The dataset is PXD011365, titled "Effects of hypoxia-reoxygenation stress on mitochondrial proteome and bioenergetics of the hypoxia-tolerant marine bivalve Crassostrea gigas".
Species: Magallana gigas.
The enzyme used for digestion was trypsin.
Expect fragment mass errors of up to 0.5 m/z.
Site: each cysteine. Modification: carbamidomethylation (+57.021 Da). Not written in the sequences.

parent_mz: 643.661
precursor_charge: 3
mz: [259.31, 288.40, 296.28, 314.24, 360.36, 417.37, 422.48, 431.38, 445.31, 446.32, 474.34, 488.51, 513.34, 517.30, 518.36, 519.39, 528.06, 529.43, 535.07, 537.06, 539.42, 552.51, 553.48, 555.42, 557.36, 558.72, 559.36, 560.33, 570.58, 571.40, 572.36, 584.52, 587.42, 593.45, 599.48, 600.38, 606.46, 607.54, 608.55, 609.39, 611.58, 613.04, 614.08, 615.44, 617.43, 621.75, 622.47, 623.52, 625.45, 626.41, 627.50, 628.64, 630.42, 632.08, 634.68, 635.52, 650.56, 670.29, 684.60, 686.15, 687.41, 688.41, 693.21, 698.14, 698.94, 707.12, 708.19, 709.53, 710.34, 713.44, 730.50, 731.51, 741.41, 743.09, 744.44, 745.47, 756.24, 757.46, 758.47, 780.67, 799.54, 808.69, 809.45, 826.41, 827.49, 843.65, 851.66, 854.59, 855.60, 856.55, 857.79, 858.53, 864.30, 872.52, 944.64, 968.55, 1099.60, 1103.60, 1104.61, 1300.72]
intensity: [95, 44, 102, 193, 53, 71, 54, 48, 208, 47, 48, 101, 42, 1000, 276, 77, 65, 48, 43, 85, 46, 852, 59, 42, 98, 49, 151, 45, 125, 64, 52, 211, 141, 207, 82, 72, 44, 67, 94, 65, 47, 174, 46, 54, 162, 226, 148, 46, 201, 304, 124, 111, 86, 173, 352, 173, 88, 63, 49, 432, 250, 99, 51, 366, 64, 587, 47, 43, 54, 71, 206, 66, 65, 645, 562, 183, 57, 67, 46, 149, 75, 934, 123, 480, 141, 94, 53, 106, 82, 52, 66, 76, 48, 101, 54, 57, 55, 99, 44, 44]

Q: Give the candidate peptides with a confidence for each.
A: [Acetyl]-ATVMNPGIPYVGGIPGGMR
Certainty: secure, 99%
Also possible: none

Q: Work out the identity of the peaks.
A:
- y5^2, 259.31
- b3-H2O, 296.28
- b3, 314.24
- y9^2, 422.48
- b4, 445.31
- b4 iso1, 446.32
- y5, 517.30
- y5 iso1, 518.36
- y11^2, 552.51
- b5, 559.36
- b5 iso1, 560.33
- b11-H2O^2, 584.52
- b11^2, 593.45
- b12-H2O^2, 613.04
- b12^2, 621.75
- y6, 630.42
- b13^2, 650.56
- y14^2, 686.15
- y7, 687.41
- y7 iso1, 688.41
- b14-H2O^2, 698.14
- b14^2, 707.12
- b7, 713.44
- y15^2, 743.09
- y8, 744.44
- y8 iso1, 745.47
- y16^2, 808.69
- b8, 826.41
- b8 iso1, 827.49
- y9, 843.65
- y11, 1103.60
- y11 iso1, 1104.61

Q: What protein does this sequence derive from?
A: Galectin (A0A8W8I555), residues 2 to 20.

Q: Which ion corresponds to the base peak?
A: The m/z 517.30 peak is y5, meaning the last 5 residues (PGGMR), charge 1+.